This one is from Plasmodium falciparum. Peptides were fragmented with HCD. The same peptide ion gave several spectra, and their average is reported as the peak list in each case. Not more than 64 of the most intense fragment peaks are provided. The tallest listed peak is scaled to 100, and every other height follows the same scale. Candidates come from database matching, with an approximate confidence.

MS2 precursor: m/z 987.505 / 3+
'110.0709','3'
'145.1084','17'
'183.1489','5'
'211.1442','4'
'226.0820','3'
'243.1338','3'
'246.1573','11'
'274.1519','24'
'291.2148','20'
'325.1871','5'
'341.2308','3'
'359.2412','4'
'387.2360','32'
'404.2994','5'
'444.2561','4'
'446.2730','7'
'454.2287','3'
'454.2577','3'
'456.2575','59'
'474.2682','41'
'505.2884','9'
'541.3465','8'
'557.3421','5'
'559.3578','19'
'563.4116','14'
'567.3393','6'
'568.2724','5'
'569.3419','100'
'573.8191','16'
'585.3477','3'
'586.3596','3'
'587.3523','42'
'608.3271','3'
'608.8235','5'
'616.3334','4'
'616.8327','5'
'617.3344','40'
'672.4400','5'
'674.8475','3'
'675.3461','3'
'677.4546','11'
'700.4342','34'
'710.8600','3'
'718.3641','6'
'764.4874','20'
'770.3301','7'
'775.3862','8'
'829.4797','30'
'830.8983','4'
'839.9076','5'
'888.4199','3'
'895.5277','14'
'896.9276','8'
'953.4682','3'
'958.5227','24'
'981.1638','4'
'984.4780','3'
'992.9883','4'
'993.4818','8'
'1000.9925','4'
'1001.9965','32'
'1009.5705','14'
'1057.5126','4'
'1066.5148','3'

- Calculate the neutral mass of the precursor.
  That works out to 2959.493 Da: (m/z − 1.00728) × 3.

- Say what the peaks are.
  H immonium (110.0709), tag ion (145.1084), int PL-CO (183.1489), int PL (211.1442), int LE (243.1338), a1 (246.1573), b1 (274.1519), y1 (291.2148), int PLN (325.1871), a2 (359.2412), b2 (387.2360), a3 (446.2730), int EPLN (454.2287), b3-H2O (456.2575), b3 (474.2682), y6²⁺ (505.2884), a4 (559.3578), y2 (563.4116), int PLNEN (568.2724), b4-H2O (569.3419), y7²⁺ (573.8191), b4 (587.3523), y8-H2O²⁺ (608.3271), y8-NH3²⁺ (608.8235), y8²⁺ (617.3344), a5 (672.4400), y9²⁺ (674.8475), y9²⁺+i (675.3461), y3 (677.4546), b5 (700.4342), y10²⁺ (718.3641), y4 (764.4874), y11²⁺ (775.3862), b6 (829.4797), y12-H2O²⁺ (830.8983), y12²⁺ (839.9076), y13-NH3²⁺ (888.4199), y5 (895.5277), y13²⁺ (896.9276), y14²⁺ (953.4682), b7 (958.5227), y15-H2O²⁺ (992.9883), y15-NH3²⁺ (993.4818), y15²⁺ (1001.9965), y6 (1009.5705), y16-H2O²⁺ (1057.5126), y16²⁺ (1066.5148)

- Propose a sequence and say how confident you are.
  1) (itraq4)-EISLLEEPLNENSDSHNMSNK(itraq4)K(itraq4) 99%

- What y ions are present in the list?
  y1, y2, y3, y4, y5, y6, y7, y8, y9, y10, y11, y12, y13, y14, y15 and y16.

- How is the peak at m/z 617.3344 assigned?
  What appears at m/z 617.3344 is y8²⁺, namely the last 8 residues (SHNMSNKK), charge 2+.

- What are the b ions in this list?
  b1, b2, b3, b4, b5, b6 and b7.